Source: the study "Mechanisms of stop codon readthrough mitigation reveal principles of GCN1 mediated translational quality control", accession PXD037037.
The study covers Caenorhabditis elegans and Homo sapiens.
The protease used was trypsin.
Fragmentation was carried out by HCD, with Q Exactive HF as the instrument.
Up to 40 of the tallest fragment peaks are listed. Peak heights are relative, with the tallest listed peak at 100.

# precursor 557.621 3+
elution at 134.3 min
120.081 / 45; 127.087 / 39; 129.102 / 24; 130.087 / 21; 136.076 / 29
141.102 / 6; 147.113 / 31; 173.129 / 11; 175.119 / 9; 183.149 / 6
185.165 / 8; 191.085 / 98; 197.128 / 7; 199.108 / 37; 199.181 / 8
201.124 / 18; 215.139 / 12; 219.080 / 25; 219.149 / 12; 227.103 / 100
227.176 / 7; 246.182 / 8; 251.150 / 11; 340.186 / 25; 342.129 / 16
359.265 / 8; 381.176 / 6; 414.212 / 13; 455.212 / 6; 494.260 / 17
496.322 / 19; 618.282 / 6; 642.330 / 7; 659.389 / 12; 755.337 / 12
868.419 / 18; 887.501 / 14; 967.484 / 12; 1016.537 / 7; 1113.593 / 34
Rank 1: M(+15.99)APELPEDLYHLVK [98%]
Modifications: oxidation on M1 | Chemical formula: C76H119N17O23S | Theoretical neutral mass: 1669.8385 Da | Matched intensity: 53% | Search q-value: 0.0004 | From protein: Small ribosomal subunit protein uS15 (rps-13, P51404) | Residues: 80-93 | Protein's organism: Caenorhabditis elegans | Observed mass: 1669.841 Da | Termini: one end was not made by the enzyme
Fragment ions: 129.102 y1-H2O, 130.087 y1-NH3, 136.076 imm. Y, 147.113 y1, 191.085 a2, 219.080 b2, 246.182 y2, 340.186 int. PEL, 342.129 int. PED, 359.265 y3, 381.176 b4-CH4SO, 414.212 int. LYH, 455.212 int. LPED, 494.260 b5-CH4SO, 496.322 y4, 659.389 y5, 755.337 int. PEDLYH, 887.501 y7, 1016.537 y8, 1113.593 y9